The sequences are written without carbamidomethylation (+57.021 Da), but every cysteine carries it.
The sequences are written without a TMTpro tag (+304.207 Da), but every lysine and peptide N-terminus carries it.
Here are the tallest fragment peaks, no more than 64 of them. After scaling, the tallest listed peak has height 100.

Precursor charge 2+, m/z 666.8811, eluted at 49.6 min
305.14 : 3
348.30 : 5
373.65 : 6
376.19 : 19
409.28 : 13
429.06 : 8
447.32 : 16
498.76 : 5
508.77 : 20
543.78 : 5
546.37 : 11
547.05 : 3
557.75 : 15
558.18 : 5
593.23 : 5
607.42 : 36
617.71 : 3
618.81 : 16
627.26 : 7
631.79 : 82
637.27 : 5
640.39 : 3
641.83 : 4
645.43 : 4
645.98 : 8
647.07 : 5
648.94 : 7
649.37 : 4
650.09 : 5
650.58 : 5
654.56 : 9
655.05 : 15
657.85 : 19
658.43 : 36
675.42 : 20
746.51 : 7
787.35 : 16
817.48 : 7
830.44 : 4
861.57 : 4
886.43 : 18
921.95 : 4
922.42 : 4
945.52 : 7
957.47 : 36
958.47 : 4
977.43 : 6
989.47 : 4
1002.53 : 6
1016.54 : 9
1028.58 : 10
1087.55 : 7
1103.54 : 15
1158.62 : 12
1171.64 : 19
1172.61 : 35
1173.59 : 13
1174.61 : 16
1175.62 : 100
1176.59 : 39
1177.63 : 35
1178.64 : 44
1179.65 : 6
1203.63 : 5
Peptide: AAVEAAQAAAR 0.99
Chemical formula: C50[13C]7H98N16[15N]2O18; Precursor error: -0.4 ppm; Share of listed intensity explained: 23%; Backbone bonds with an ion: 10 of 10; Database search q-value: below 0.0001; Organism: Streptomyces formicae; Residues whose order the peaks leave open: none
Peak annotations: y10 957.47; b4 675.42; precursor-H2O++ 657.85; b1 376.19; y9 886.43; y8 787.35; b2 447.32; b10 1158.62; b3 546.37; b8 1016.54; b9 1087.55; b7 945.52; b5 746.51; b6 817.48; a1 348.30; y10 isotope 958.47

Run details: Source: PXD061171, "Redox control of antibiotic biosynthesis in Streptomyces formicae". Organism of origin: Streptomyces formicae. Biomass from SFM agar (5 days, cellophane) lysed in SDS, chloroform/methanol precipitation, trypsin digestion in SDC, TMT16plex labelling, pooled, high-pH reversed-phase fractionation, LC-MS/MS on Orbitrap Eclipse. Sample conditions: material: whole-cell biomass; medium: SFM agar; time: 5 days growth. The protease used was trypsin. Instrument = Orbitrap Eclipse; fragmentation = CID. Fragment m/z values are accurate only to about 0.5.